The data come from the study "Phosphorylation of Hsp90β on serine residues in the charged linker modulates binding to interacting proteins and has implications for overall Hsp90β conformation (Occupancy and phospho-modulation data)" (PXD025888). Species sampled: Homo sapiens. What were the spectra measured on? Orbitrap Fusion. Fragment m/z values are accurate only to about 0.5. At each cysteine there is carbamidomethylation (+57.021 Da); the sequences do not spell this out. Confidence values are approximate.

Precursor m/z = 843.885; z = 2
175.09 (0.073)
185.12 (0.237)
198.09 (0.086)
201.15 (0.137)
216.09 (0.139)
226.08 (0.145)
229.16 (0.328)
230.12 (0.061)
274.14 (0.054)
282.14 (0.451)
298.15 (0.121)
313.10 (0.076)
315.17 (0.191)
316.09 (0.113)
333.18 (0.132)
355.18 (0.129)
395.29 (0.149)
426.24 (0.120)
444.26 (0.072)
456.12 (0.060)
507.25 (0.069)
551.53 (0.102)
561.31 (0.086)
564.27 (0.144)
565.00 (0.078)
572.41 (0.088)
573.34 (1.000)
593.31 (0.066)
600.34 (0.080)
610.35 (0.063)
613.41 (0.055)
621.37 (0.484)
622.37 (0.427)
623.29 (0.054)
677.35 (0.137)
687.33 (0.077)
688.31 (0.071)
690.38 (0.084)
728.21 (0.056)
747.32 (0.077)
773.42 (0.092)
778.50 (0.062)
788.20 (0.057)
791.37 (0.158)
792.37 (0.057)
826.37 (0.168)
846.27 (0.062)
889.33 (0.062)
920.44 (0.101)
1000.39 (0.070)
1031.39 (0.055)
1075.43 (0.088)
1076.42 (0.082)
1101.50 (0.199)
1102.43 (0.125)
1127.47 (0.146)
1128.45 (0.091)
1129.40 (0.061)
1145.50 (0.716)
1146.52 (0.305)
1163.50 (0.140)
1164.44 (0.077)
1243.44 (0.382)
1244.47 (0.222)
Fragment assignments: 573.34 -> y10-H3PO4^2+ | 1145.50 -> y10-H3PO4 or b10-H2O | 621.37 -> y5 | 282.14 -> y2 | 1243.44 -> y10 | 229.16 -> b2 | 1146.52 -> y9 | 185.12 -> y1 | 1244.47 -> y10 isotope | 791.37 -> y7-H3PO4 | 395.29 -> y3 | 1163.50 -> b10 | 201.15 -> a2 | 677.35 -> y11-H2O^2+ | 298.15 -> b3-H2O | 426.24 -> b4-H2O | 920.44 -> y8-H3PO4 | 690.38 -> y6-H3PO4 | 1164.44 -> b10 isotope | 444.26 -> b4 | 1000.39 -> y8-H2O | 507.25 -> y4-NH3 | 889.33 -> y7 | 778.50 -> y13-H2O^2+ | 792.37 -> y7-H3PO4 isotope | 613.41 -> y10-H2O^2+
Hits:
1. LDSQPQETS[+79.9663]PELPR[+10.0083], probability 98%
PTMs: phosphorylation on S9 and a heavy SILAC label on R14 | Chemical formula: C61[13C]6H110N15[15N]4O29P | Explained intensity: 59% | From protein: TRAF-type zinc finger domain-containing protein 1 (TRAFD1, O14545) | Precursor neutral mass: 1685.755 Da | Residues whose order the peaks leave open: L1-D2, S3-Q4, Q6-E7, T8-S9